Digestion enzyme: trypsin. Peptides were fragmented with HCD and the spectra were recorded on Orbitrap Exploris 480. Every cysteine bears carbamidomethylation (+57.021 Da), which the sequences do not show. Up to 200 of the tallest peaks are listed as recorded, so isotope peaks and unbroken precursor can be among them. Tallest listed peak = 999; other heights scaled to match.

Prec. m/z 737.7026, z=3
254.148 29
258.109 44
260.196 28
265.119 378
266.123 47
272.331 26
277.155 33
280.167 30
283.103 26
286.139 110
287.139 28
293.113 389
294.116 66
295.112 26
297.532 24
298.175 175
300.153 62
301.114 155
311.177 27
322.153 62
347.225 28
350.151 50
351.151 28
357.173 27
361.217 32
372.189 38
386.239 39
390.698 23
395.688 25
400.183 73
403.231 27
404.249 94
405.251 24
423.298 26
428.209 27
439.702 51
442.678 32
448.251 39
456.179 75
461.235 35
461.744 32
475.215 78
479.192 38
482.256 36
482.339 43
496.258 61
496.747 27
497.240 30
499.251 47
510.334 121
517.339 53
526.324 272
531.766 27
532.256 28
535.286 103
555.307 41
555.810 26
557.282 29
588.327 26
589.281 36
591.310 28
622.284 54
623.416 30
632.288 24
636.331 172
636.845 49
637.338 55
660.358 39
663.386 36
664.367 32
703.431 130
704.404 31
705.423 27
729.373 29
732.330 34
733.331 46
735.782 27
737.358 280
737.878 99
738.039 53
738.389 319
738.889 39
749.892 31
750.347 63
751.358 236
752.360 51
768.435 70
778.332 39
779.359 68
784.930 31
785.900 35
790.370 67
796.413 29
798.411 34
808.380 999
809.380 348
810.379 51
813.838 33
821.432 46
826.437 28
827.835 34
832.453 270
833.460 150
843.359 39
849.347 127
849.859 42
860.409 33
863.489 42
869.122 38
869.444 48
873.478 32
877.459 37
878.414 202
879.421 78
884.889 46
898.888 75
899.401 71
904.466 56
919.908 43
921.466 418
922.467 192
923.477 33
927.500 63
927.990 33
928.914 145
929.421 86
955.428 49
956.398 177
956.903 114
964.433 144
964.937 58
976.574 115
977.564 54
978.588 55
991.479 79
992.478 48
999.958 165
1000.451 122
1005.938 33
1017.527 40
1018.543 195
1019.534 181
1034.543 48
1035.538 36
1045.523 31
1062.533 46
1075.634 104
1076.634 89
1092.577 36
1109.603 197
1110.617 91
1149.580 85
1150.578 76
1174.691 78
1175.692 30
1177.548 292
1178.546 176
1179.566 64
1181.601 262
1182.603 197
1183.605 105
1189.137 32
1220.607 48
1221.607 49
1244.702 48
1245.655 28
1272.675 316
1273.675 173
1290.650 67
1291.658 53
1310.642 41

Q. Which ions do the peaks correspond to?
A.
808.38 y8
921.47 y9
809.38 y8 13C
1177.55 b11
751.36 y7
878.41 b8
922.47 y9 13C
1178.55 b11 13C
636.33 y6
286.14 int(IGD)
535.29 y5
1149.58 y11
991.48 b9
879.42 b8 13C
475.22 b5
1150.58 y11 13C
1290.65 b12
790.37 y8-H2O
750.35 b7
300.15 int(LAD)
637.34 y6 13C
622.28 b6
1291.66 b12 13C
810.38 y8 13C2
752.36 y7 13C
1221.61 y12 13C
1034.54 y10
992.48 b9 13C
1220.61 y12
1062.53 b10
258.11 b3-H2O
1017.53 y10-NH3
448.25 y4
1035.54 y10 13C
461.24 y9^2+
732.33 b7-H2O
923.48 y9 13C2
361.22 y3
287.14 int(IGD) 13C
395.69 y8-H2O^2+

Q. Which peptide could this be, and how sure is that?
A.
1) TSSAQFQQLADIIGDTSSSVR (99%)

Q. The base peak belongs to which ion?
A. You are looking at y8 at m/z 808.380, which corresponds to the last 8 residues (GDTSSSVR), charge 1+.

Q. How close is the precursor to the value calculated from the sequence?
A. Calculation gives m/z 737.7011, hence an error of +2.0 ppm.